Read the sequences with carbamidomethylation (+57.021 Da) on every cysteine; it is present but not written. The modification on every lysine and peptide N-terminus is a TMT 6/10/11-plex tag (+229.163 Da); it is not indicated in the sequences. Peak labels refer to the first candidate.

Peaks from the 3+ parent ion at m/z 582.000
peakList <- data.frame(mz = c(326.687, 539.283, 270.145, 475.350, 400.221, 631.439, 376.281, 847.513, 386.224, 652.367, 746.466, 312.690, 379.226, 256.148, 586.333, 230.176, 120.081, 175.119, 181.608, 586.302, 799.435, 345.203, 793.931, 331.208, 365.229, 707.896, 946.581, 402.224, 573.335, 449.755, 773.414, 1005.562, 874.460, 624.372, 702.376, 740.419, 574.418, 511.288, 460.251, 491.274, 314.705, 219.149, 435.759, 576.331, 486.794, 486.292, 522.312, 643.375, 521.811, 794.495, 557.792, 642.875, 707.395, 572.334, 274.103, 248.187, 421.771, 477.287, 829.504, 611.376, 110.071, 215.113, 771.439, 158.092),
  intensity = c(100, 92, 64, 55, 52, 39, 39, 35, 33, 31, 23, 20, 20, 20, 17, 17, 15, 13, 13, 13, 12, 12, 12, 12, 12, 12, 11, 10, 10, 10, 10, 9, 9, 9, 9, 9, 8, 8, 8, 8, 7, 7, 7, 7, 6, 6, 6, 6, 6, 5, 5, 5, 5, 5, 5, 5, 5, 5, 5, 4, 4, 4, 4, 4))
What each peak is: 175.119 y1 | 331.208 y3 | 460.251 y4 | 573.335 y5 | 702.376 y6 | 773.414 y7 | 874.460 y8 | 314.705 b3^2 | 379.226 b4^2 | 435.759 b5^2 | 486.292 b6^2 | 521.811 b7^2 | 586.333 b8^2 | 642.875 b9^2 | 707.395 b10^2 | 158.092 y1-17 | 215.113 y2-17 | 611.376 b3-17 | 740.419 b4-17 | 477.287 b6-18^2 | 576.331 prec-17^3 | 486.794 b6^2 iso1 | 522.312 b7^2 iso1 | 643.375 b9^2 iso1
Suggested sequence: RIEEITAEIEVGR (confident, 99%)
Elemental formula: C72[13C]4H131N20[15N]O25
Calculated mass: 1742.9730 Da
Matched intensity: 19%
Protein match: Polyribonucleotide nucleotidyltransferase (pnp, Q8X9M3)
Precursor neutral mass: 1742.978 Da
Order not shown by the fragments: R1-E3, V11-G12

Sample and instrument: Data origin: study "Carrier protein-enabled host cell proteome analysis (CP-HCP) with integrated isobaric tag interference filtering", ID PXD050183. Sample organism: Escherichia coli. Cleaved with trypsin. Instrument: Orbitrap Fusion, HCD.